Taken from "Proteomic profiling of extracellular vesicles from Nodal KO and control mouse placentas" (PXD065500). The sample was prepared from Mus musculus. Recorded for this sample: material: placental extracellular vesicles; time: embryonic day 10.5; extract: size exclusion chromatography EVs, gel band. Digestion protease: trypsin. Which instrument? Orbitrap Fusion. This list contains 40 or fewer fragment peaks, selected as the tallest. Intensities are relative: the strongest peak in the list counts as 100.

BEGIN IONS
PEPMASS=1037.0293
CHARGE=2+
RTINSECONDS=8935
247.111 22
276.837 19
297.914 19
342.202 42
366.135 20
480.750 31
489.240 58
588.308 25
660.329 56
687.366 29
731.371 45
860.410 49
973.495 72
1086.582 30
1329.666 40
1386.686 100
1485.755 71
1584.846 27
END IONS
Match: DILM[+15.9949]VVGNEIIEAPMAWR (almost certain, 99%)
Mods: oxidation on M4
Elemental formula: C92H149N23O27S2
Monoisotopic mass: 2072.0435 Da
Error: +0.3 ppm
Explained intensity: 81%
Backbone bonds with an ion: 10 of 17
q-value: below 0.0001
Stretches of unproven order: D1-L3, N8-E9, P14-R18
Ions assigned:
y(12)	1386.686
y(8)	973.495
y(13)	1485.755
b(4)	489.240
y(5)	660.329
y(7)	860.410
y(6)	731.371
b(3)	342.202
y(11)	1329.666
y(9)	1086.582
b(5)	588.308
internal M[+15.9949]V	247.111